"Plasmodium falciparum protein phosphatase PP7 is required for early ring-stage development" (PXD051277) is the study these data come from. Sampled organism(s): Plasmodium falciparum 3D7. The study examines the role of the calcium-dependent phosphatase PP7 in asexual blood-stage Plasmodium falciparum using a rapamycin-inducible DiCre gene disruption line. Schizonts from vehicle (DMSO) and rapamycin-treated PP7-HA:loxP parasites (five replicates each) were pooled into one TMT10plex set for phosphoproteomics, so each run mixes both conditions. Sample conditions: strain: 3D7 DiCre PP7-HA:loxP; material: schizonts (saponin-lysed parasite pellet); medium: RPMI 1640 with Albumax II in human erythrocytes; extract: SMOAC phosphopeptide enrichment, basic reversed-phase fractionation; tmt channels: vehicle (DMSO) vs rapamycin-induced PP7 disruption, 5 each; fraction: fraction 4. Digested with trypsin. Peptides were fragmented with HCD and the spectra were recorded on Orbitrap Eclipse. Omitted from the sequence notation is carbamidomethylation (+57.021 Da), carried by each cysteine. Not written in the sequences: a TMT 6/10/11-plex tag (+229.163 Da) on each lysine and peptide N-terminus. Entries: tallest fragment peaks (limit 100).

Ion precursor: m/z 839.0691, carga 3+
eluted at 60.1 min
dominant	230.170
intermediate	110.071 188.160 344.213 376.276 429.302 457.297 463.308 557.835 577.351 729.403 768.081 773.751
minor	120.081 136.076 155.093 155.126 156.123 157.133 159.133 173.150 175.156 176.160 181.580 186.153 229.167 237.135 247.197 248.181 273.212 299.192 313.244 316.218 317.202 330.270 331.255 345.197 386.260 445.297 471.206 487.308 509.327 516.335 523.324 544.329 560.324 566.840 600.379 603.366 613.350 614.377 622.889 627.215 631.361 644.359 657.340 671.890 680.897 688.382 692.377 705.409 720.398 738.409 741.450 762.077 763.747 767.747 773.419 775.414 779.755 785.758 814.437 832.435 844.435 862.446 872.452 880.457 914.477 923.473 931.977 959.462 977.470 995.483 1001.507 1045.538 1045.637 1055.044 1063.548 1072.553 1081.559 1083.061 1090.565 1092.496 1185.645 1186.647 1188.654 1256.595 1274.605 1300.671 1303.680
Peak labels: 376.276 y1; 463.308 y2; 577.351 y3; 692.377 y4; 344.213 b1; 457.297 b2; 544.329 b3; 631.361 b4; 688.382 b5; 1045.637 b6; 523.324 b6++; 445.297 y2-H2O; 560.324 y3-NH3; 775.414 y5-H3PO4; 862.446 y6-H3PO4; 977.470 y7-H3PO4; 1092.496 y8-H3PO4; 613.350 b4-H2O; 557.835 b7-H3PO4++; 614.377 b8-H3PO4++; 671.890 b9-H3PO4++; 729.403 b10-H3PO4++; 316.218 a1; 429.302 a2; 516.335 a3; 603.366 a4; 230.170 tag ion
ID: NISSGKS(ph)IDDST(ph)DNSK, leaning; NISSGKS(ph)IDDS(ph)TDNSK, doubtful
Source protein: Major facilitator superfamily-related transporter, putative (PF3D7_0614300, C6KSY4)
Position in protein: 429-444
Taxon: Plasmodium falciparum
Precursor neutral mass: 2514.185 Da